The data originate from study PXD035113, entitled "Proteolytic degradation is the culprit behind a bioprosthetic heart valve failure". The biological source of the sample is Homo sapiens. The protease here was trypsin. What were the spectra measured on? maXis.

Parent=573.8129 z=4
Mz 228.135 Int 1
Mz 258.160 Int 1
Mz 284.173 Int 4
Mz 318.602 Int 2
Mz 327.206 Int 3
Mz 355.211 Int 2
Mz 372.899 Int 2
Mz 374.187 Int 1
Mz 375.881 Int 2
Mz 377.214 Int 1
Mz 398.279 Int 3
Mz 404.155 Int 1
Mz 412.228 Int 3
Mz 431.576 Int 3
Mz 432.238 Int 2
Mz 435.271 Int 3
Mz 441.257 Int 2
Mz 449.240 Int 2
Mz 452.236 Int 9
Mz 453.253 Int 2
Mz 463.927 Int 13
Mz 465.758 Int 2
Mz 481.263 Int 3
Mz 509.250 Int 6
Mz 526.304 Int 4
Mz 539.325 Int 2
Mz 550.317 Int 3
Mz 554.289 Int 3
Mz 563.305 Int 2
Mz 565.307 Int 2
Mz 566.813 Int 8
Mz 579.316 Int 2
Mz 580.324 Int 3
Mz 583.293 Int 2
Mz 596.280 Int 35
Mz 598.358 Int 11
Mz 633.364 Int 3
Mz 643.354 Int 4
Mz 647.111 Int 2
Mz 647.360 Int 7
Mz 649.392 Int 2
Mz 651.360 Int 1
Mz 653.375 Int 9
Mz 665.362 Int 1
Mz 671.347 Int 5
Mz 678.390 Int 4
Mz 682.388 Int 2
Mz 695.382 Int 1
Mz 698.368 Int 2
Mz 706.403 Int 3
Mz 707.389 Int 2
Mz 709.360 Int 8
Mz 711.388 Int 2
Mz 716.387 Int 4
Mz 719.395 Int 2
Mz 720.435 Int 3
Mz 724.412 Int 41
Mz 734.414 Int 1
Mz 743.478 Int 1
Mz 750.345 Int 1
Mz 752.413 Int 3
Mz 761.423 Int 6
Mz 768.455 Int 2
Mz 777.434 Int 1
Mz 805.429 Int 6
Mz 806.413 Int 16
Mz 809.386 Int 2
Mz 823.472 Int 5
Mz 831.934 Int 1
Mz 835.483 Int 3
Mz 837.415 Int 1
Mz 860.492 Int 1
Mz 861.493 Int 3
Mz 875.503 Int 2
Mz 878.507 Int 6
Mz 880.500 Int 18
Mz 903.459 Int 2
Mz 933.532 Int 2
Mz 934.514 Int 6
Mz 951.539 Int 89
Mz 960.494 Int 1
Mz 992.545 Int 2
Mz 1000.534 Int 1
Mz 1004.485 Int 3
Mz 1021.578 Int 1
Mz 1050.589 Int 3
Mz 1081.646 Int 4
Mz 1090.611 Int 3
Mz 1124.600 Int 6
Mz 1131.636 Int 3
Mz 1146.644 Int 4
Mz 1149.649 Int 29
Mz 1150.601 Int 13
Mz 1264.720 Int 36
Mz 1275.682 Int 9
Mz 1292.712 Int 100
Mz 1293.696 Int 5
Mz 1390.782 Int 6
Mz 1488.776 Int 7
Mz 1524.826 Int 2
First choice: K(+57.02)REEAPSLRPAPPPISGGGYR (0.30) / KRE(+57.02)EAPSLRPAPPPISGGGYR (0.20) / KREE(+57.02)APSLRPAPPPISGGGYR (0.10) / (+57.02)-KREEAPSLRPAPPPISGGGYR (0.10)
The doubt is over which residue is modified.
Observed mass: 2291.222 Da
Identified fragments for the leading candidate: b11+++ (431.58), y9++ (452.24), b3-H2O (453.25), b12+++ (463.93), y5 (509.25), b9-NH3++ (554.29), b4-NH3 (583.29), y6 (596.28), a5 (643.35), b5 (671.35), b12++ (695.38), y7 (709.36), y14++ (719.40), y8 (806.41), b7-H2O (837.42), y9 (903.46), y10 (1000.53), b9 (1124.60), y12-H2O (1150.60), b11-NH3 (1275.68), b11 (1292.71), y15 (1524.83)